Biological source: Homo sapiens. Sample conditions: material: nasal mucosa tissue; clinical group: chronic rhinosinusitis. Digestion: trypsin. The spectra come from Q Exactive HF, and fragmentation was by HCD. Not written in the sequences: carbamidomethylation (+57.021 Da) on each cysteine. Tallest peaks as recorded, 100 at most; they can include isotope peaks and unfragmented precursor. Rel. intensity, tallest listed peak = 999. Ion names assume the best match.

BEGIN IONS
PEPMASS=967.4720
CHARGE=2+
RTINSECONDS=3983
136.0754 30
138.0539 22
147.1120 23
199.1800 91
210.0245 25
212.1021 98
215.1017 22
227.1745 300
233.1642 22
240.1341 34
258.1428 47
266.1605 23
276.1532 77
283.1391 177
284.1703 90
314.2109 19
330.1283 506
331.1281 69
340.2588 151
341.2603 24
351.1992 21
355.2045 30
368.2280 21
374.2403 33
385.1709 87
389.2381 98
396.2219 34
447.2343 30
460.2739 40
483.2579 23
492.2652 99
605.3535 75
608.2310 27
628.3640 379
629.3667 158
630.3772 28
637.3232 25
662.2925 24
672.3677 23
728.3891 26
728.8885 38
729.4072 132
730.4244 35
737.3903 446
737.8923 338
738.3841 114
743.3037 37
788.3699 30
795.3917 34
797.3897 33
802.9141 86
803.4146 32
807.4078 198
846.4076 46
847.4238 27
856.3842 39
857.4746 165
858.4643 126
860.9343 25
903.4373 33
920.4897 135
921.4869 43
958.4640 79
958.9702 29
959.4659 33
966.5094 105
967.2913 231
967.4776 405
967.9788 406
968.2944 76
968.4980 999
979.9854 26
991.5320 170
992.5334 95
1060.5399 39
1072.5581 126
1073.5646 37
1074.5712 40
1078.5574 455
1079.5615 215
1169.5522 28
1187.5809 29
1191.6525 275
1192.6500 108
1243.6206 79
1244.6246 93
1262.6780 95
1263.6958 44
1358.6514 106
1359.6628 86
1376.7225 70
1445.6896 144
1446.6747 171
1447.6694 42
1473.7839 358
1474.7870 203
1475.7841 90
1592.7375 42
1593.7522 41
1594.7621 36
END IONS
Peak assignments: 147.1120 -> y1 +K | 284.1703 -> y2 +H | 355.2045 -> y3 +A | 492.2652 -> y4 +H | 605.3535 -> y5 +L | 807.4078 -> y7 +SD | 920.4897 -> y8 +L | 991.5320 -> y9 +A | 1078.5574 -> y10 +S | 1191.6525 -> y11 +L | 1262.6780 -> y12 +A | 1376.7225 -> y13 +N | 1473.7839 -> y14 +P | 737.3903 -> y14(2+) | 802.9141 -> y15(2+) +M | 215.1017 -> b2 +VD | 330.1283 -> b3 +D | 743.3037 -> b7 | 856.3842 -> b8 +L | 266.1605 -> y2-H2O | 1060.5399 -> y10-H2O | 728.3891 -> y14-H2O(2+) | 958.4640 -> prec-H2O(2+) | 967.4776 -> prec(2+) | 212.1021 -> int(PN) | 283.1391 -> int(PNA) | 396.2219 -> int(PNAL) | 483.2579 -> int(PNALS) | 331.1281 -> b3+i | 728.8885 -> y14-H2O(2+)+i | 737.8923 -> y14(2+)+i | 803.4146 -> y15(2+)+i | 921.4869 -> y8+i | 958.9702 -> prec-H2O(2+)+i | 959.4659 -> prec-H2O(2+)+2i | 967.9788 -> prec(2+)+i | 992.5334 -> y9+i | 1079.5615 -> y10+i | 1192.6500 -> y11+i | 1474.7870 -> y14+i | 1475.7841 -> y14+2i
Best match: VDDMPNALSALSDLHAHK
Reliability: high
Modifications: none
Elemental formula: C82H132N24O28S
Precursor mass error: -3.6 ppm
Explained intensity: 53%
Backbone bonds with an ion: 15 of 17
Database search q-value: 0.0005
From protein: Hemoglobin subunit alpha (HBA1, P69905)
Location: 74-91
Species: Homo sapiens
Termini: one end was not made by the enzyme
Stretches of unproven order: V1-D2, S12-D13